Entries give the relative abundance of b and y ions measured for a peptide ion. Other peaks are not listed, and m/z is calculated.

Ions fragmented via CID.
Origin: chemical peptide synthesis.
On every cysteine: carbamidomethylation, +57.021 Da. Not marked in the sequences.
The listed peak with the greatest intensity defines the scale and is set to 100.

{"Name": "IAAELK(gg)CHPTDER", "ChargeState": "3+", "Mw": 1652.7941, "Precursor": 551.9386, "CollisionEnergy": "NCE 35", "peaks": [[175.119, 1, "y1"], [185.128, 5, "b2"], [256.166, 2, "b3"], [304.162, 18, "y2"], [309.148, 1, "y5^2"], [377.678, 1, "y6^2"], [385.208, 4, "b4"], [457.693, 7, "y7^2"], [498.292, 3, "b5"], [519.263, 4, "b8^2"], [520.236, 1, "y4"], [578.762, 14, "y8^2"], [617.289, 5, "y5"], [618.314, 1, "b10^2"], [635.304, 22, "y9^2"], [675.827, 33, "b11^2"], [699.825, 18, "y10^2"], [735.344, 100, "y11^2"], [740.430, 5, "b6"], [754.348, 1, "y6"], [770.862, 30, "y12^2"]]}

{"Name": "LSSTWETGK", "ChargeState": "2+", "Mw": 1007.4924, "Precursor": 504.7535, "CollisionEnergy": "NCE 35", "peaks": [[201.123, 30, "b2"], [204.134, 3, "y2"], [305.182, 10, "y3"], [389.203, 3, "b4"], [404.695, 5, "y7^2"], [434.225, 11, "y4"], [448.211, 3, "y8^2"], [575.282, 3, "b5"], [620.304, 25, "y5"], [704.325, 2, "b6"], [721.352, 15, "y6"], [805.373, 2, "b7"], [808.384, 100, "y7"], [895.416, 23, "y8"]]}

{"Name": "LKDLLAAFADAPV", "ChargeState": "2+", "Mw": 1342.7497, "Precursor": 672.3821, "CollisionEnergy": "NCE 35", "peaks": [[215.139, 36, "y2"], [242.186, 1, "b2"], [286.176, 9, "y3"], [357.213, 2, "b3"], [401.203, 4, "y4"], [470.297, 7, "b4"], [472.240, 13, "y5"], [529.798, 2, "b10^2"], [565.316, 3, "b11^2"], [583.381, 27, "b5"], [613.843, 28, "b12^2"], [615.840, 7, "y12^2"], [619.309, 44, "y6"], [654.419, 59, "b6"], [690.346, 16, "y7"], [725.456, 51, "b7"], [761.383, 14, "y8"], [872.524, 49, "b8"], [874.467, 10, "y9"], [943.561, 12, "b9"], [1058.588, 19, "b10"], [1102.578, 3, "y11"], [1129.625, 100, "b11"]]}

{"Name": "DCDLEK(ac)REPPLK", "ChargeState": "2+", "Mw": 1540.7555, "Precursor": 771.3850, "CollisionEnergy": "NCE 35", "peaks": [[260.197, 4, "y2"], [357.250, 47, "y3"], [391.092, 5, "b3"], [454.302, 40, "y4"], [455.279, 14, "y7^2"], [480.216, 1, "b7^2"], [504.176, 2, "b4"], [544.737, 3, "b8^2"], [576.343, 20, "y9^2"], [583.345, 100, "y5"], [593.264, 3, "b9^2"], [633.218, 3, "b5"], [633.856, 3, "y10^2"], [641.790, 4, "b10^2"], [698.332, 6, "b11^2"], [713.872, 39, "y11^2"], [739.446, 21, "y6"], [803.324, 2, "b6"], [909.552, 10, "y7"], [959.425, 6, "b7"], [1038.594, 6, "y8"], [1088.468, 51, "b8"], [1151.678, 2, "y9"], [1185.521, 4, "b9"], [1266.705, 1, "y10"], [1395.657, 10, "b11"]]}

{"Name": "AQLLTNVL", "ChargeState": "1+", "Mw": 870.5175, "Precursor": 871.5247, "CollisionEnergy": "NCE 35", "peaks": [[313.187, 2, "b3"], [426.271, 3, "b4"], [446.261, 2, "y4"], [527.319, 4, "b5"], [559.345, 3, "y5"], [641.362, 9, "b6"], [672.429, 6, "y6"], [740.430, 100, "b7"]]}

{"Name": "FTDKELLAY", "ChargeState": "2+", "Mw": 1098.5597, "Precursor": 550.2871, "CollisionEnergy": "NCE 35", "peaks": [[182.081, 41, "y1"], [249.123, 8, "b2"], [253.118, 33, "y2"], [364.150, 1, "b3"], [366.202, 9, "y3"], [368.716, 1, "y6^2"], [424.232, 6, "b7^2"], [459.750, 44, "b8^2"], [479.286, 3, "y4"], [492.245, 3, "b4"], [608.329, 2, "y5"], [621.288, 3, "b5"], [734.372, 15, "b6"], [736.424, 2, "y6"], [847.456, 62, "b7"], [851.451, 20, "y7"], [918.493, 100, "b8"], [952.499, 2, "y8"]]}

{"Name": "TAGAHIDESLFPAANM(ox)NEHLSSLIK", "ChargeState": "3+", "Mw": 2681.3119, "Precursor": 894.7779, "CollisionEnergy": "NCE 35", "peaks": [[260.197, 1, "y2"], [373.281, 4, "y3"], [399.248, 3, "y7^2"], [438.210, 14, "b5"], [441.701, 1, "b9^2"], [460.313, 7, "y4"], [463.769, 1, "y8^2"], [498.243, 3, "b10^2"], [520.790, 3, "y9^2"], [547.345, 16, "y5"], [551.294, 18, "b6"], [571.777, 3, "b11^2"], [594.308, 5, "y10^2"], [620.304, 5, "b12^2"], [651.330, 12, "y11^2"], [655.822, 4, "b13^2"], [660.429, 14, "y6"], [666.321, 14, "b7"], [686.848, 16, "y12^2"], [691.341, 4, "b14^2"], [722.367, 6, "y13^2"], [748.362, 5, "b15^2"], [770.893, 74, "y14^2"], [795.363, 53, "b8"], [797.488, 21, "y7"], [821.880, 8, "b16^2"], [844.427, 38, "y15^2"], [878.902, 7, "b17^2"], [882.395, 12, "b9"], [900.969, 2, "y16^2"], [926.531, 10, "y8"], [943.423, 5, "b18^2"], [944.485, 18, "y17^2"], [995.479, 38, "b10"], [1009.007, 13, "y18^2"], [1011.952, 12, "b19^2"], [1040.573, 18, "y9"], [1066.520, 59, "y19^2"], [1068.494, 22, "b20^2"], [1112.010, 5, "b21^2"], [1123.062, 47, "y20^2"], [1142.548, 100, "b11"], [1155.526, 15, "b22^2"], [1187.609, 9, "y10"], [1191.592, 21, "y21^2"], [1212.068, 14, "b23^2"], [1227.110, 5, "y22^2"], [1239.600, 3, "b12"], [1255.621, 8, "y23^2"], [1268.610, 32, "b24^2"], [1291.139, 1, "y24^2"], [1301.652, 21, "y11"], [1310.638, 11, "b13"], [1372.689, 10, "y12"], [1381.675, 7, "b14"], [1443.726, 5, "y13"], [1495.718, 2, "b15"], [1540.779, 21, "y14"], [1642.753, 1, "b16"], [1687.847, 1, "y15"]]}

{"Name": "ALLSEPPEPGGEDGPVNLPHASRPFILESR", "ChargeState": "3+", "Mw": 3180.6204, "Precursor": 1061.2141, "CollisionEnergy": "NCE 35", "peaks": [[705.386, 6, "y12^2"], [818.950, 4, "y14^2"], [837.435, 2, "b8"], [945.521, 21, "y17^2"], [1003.034, 2, "y18^2"], [1173.104, 32, "y22^2"], [1237.625, 4, "y23^2"], [1286.151, 13, "y24^2"], [1334.677, 100, "y25^2"], [1399.199, 4, "y26^2"], [1442.715, 9, "y27^2"]]}

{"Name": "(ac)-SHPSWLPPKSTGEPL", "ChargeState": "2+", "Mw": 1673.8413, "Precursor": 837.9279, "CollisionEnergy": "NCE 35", "peaks": [[267.109, 5, "b2"], [451.194, 3, "b4"], [603.298, 2, "y6"], [630.822, 1, "b11^2"], [637.273, 15, "b5"], [659.333, 1, "b12^2"], [704.877, 4, "y13^2"], [723.854, 6, "b13^2"], [731.393, 2, "y7"], [750.357, 86, "b6"], [772.381, 6, "b14^2"], [773.407, 8, "y14^2"], [828.446, 12, "y8"], [847.410, 1, "b7"], [925.499, 100, "y9"], [1038.583, 14, "y10"], [1072.557, 5, "b9"], [1159.589, 1, "b10"], [1224.662, 3, "y11"], [1260.637, 2, "b11"], [1311.694, 2, "y12"], [1317.659, 2, "b12"], [1408.747, 16, "y13"], [1446.701, 27, "b13"]]}